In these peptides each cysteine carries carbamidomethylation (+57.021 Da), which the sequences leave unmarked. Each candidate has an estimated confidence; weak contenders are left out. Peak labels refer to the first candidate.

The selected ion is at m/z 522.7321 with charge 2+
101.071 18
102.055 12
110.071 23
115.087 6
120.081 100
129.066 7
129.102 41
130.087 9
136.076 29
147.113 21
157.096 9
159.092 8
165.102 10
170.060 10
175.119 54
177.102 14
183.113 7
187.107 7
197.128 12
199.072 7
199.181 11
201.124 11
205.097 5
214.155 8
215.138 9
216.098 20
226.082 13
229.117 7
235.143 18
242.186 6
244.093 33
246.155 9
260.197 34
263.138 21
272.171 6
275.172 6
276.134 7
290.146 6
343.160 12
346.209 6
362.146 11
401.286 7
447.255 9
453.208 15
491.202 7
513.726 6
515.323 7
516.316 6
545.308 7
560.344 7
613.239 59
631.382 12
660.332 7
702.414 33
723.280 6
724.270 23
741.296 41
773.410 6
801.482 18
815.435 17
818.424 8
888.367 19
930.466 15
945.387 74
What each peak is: immonium Q (101.071), immonium F (120.081), a2 (129.102), immonium Y (136.076), b2 (157.096), y1 (175.119), internal-GF-28 (177.102), internal-GF (205.097), internal-FQ (276.134), y2 (290.146), y5-18^2 (362.146), y3 (453.208), parent-18^2 (513.726), y4 (613.239), y5-18 (723.280), y5-17 (724.270), y5 (741.296), y6 (888.367), y7 (945.387)
Possible peptides:
1. VGFQCYDR (almost certain, 99%)
Monoisotopic mass: 1043.4495 Da
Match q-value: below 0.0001
Protein: Phospholipid phosphatase-related protein type 3 (Plppr3, Q7TPB0)
Position in protein: 50-57
Species: Mus musculus
Precursor neutral mass: 1043.450 Da
Order not shown by the fragments: none

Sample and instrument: Species sampled: Mus musculus. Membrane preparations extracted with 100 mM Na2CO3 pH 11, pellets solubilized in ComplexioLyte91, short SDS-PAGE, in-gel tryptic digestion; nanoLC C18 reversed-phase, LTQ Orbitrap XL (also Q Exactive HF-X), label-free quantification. The sample: genotype: wild type; material: forebrain; extract: integral membrane fraction (carbonate-extracted); time: adult. Digestion protease: trypsin.